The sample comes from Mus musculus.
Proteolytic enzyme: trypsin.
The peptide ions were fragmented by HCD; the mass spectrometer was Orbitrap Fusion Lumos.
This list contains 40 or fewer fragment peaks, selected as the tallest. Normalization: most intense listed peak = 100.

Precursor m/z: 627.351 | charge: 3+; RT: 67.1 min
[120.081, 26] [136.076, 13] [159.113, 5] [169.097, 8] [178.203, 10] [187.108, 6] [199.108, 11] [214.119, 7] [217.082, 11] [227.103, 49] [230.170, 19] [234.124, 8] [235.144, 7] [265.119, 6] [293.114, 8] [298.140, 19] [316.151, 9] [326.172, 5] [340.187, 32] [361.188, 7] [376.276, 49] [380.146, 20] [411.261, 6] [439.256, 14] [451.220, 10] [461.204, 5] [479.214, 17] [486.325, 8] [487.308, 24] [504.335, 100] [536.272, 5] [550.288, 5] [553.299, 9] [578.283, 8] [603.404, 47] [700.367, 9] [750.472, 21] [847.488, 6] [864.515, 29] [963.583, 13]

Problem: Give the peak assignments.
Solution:
376.276 → y1
504.335 → y2
603.404 → y3
750.472 → y4
864.515 → y5
963.583 → y6
187.108 → b2
316.151 → b3
479.214 → b4
578.283 → b5
486.325 → y2-H2O
487.308 → y2-NH3
169.097 → b2-H2O
298.140 → b3-H2O
461.204 → b4-H2O
159.113 → a2
451.220 → a4
550.288 → a5
199.108 → internal PE-CO
214.119 → internal VN
217.082 → internal SE
227.103 → internal PE
265.119 → internal EY-CO
293.114 → internal EY
326.172 → internal VPE
340.187 → internal PEI
361.188 → internal VNF
380.146 → internal SEY
439.256 → internal VPEI
553.299 → internal PEIVN
700.367 → internal PEIVNF
120.081 → imm(F)
136.076 → imm(Y)
230.170 → whole tag

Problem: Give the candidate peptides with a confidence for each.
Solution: VSEYVPEIVNFVQK[+229.1629] - 0.99